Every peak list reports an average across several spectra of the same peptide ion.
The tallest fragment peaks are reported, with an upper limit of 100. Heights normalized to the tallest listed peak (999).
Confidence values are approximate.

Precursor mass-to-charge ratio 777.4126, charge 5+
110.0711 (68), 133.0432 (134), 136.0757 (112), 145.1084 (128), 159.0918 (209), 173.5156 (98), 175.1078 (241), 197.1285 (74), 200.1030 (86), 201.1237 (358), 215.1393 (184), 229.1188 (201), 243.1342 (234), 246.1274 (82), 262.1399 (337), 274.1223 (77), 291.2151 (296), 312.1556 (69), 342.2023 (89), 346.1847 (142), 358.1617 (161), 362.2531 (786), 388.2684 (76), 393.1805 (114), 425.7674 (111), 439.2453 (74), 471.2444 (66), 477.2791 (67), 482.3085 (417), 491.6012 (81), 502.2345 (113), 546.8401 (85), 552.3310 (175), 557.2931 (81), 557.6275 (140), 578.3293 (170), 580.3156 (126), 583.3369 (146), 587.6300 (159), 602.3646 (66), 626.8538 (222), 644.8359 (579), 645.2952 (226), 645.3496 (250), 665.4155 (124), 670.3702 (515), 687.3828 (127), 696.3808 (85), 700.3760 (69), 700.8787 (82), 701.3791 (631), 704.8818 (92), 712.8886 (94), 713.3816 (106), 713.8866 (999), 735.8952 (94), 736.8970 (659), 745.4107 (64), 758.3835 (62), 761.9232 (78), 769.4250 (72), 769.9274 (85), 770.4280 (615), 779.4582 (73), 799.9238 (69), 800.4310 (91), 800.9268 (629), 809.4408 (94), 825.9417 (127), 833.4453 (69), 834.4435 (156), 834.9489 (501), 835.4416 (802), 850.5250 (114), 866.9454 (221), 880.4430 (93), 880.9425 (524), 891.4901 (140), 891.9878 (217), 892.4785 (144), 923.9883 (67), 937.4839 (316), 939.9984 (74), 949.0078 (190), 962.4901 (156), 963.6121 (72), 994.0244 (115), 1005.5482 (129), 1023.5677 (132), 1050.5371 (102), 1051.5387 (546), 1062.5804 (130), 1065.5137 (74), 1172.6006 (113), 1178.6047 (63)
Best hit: (+144.10)-SNPSDLEK(+144.10)EIAQC(+57.02)LLDIELSSSSDIK(+144.10)TDAK(+144.10)
Probability: 0.99
Molecular formula: C154[13C]12H280N40[15N]4O59S | Calculated monoisotopic mass: 3882.0267 Da | Explained intensity: 73% | Order taken from the database: S1-N2, P3-D5, E7-K8, S23-D24
Peak assignments: [(291.2151, "y1"), (362.2531, "y2"), (477.2791, "y3"), (578.3293, "y4"), (850.5250, "y5"), (425.7674, "y5++"), (963.6121, "y6"), (482.3085, "y6++"), (583.3369, "y8++"), (626.8538, "y9++"), (670.3702, "y10++"), (713.8866, "y11++"), (770.4280, "y12++"), (834.9489, "y13++"), (891.4901, "y14++"), (949.0078, "y15++"), (1005.5482, "y16++"), (346.1847, "b2"), (645.2952, "b5"), (758.3835, "b6"), (580.3156, "b8++"), (644.8359, "b9++"), (701.3791, "b10++"), (736.8970, "b11++"), (800.9268, "b12++"), (880.9425, "b13++"), (937.4839, "b14++"), (994.0244, "b15++"), (1051.5387, "b16++"), (1172.6006, "b18++"), (704.8818, "y11-H2O++"), (825.9417, "y13-H2O++"), (939.9984, "y15-H2O++"), (200.1030, "int AQ"), (201.1237, "int LS"), (215.1393, "int LE-CO"), (229.1188, "int DL"), (243.1342, "int LE"), (246.1274, "int C(+57.02)L-CO"), (274.1223, "int C(+57.02)L"), (342.2023, "int LLD"), (358.1617, "int DLE"), (471.2444, "int LDIE"), (502.2345, "int C(+57.02)LLD"), (602.3646, "int DIK(+144.10)T"), (133.0432, "immonium C(cam)"), (145.1084, "whole tag"), (835.4416, "y13++ isotope"), (891.9878, "y14++ isotope"), (892.4785, "y14++ 2nd isotope")]

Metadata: The sample is from Plasmodium falciparum. Fragmentation: HCD.